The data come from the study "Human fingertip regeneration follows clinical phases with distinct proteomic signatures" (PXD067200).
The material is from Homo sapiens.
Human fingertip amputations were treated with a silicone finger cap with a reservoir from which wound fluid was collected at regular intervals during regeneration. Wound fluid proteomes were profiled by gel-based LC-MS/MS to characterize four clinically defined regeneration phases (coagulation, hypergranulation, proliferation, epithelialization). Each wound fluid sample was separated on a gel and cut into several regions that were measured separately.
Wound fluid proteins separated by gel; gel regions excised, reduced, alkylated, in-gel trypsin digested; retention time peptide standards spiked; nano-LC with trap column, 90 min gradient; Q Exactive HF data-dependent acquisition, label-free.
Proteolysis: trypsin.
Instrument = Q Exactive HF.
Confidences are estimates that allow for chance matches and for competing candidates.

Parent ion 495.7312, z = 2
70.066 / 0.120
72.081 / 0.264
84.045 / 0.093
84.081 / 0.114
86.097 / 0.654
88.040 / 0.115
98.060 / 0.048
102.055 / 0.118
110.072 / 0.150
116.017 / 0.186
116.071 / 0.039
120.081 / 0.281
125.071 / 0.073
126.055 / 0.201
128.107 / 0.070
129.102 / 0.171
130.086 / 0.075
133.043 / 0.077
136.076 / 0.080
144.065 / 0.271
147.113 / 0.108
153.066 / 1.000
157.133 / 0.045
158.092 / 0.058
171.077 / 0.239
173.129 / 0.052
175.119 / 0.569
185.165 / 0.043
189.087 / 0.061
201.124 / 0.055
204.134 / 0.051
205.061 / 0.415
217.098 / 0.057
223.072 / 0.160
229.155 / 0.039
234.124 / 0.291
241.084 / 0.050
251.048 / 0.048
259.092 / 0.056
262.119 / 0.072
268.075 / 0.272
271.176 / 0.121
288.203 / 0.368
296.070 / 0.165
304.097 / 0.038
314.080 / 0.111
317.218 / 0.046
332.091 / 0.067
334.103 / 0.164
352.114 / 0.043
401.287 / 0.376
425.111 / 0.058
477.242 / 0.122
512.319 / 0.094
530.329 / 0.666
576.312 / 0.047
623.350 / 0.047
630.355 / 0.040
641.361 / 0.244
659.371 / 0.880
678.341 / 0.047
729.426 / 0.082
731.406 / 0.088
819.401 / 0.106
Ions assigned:
* 175.119 = y1
* 288.203 = y2
* 401.287 = y3
* 530.329 = y4
* 659.371 = y5
* 819.401 = y6
* 332.091 = b2
* 158.092 = y1-NH3
* 271.176 = y2-NH3
* 512.319 = y4-H2O
* 641.361 = y5-H2O
* 314.080 = b2-H2O
* 144.065 = a1
* 304.097 = a2
* 241.084 = int. EE-H2O
* 259.092 = int. EE
* 84.045 = imm. E-H2O
* 86.097 = imm. L/I
* 102.055 = imm. E
* 133.043 = imm. C(cam)
What it could be: {"[Acetyl]-EC[Carbamidomethyl]EEIIR": 0.90}
PTMs: acetylation on the N-terminus and carbamidomethylation on C2; Molecular formula: C40H67N11O16S; Error: -1.0 ppm; Share of listed intensity explained: 46%; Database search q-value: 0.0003; Protein: Fibrinogen beta chain (FGB, P02675); Protein positions: 240-246; Taxon: Homo sapiens; Measured neutral mass: 989.448 Da; Residues whose order the peaks leave open: none